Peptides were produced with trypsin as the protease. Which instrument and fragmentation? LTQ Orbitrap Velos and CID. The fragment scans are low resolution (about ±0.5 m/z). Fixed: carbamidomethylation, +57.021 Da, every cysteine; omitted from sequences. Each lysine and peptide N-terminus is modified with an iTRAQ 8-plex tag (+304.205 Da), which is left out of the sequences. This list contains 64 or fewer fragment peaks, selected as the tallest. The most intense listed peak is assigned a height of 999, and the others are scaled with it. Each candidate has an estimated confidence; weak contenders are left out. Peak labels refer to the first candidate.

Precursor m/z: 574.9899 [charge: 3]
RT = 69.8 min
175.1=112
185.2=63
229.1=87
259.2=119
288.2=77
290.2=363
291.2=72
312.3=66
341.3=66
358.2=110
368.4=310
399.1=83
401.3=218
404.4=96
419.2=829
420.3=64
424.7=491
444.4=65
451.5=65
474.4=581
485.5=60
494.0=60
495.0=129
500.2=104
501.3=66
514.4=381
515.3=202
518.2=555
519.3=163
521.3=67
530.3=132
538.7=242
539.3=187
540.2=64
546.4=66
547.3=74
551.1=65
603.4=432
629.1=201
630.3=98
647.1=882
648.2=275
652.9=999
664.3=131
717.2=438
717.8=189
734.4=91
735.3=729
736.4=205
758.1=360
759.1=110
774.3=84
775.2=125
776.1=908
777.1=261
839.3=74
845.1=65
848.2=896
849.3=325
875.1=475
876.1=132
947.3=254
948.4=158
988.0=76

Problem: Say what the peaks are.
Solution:
175.1 y1
290.2 y2
419.2 y3
518.2 y4
647.1 y5
776.1 y6
875.1 y7
495.0 y8++
530.3 y9++
551.1 b2
664.3 b3
735.3 b4
848.2 b5
947.3 b6
474.4 b6++
538.7 b7++
603.4 b8++
652.9 b9++
717.2 b10++
775.2 b11++
629.1 y5-H2O
420.3 y3 13C
519.3 y4 13C
630.3 y5-H2O 13C
648.2 y5 13C
736.4 b4 13C
777.1 y6 13C
849.3 b5 13C
876.1 y7 13C
948.4 b6 13C

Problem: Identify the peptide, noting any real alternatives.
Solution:
1. VFLALVEEVEDR	0.99

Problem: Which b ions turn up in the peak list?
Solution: b2, b3, b4, b5, b6, b7, b8, b9, b10 and b11.

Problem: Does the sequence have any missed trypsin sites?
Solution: No site was missed.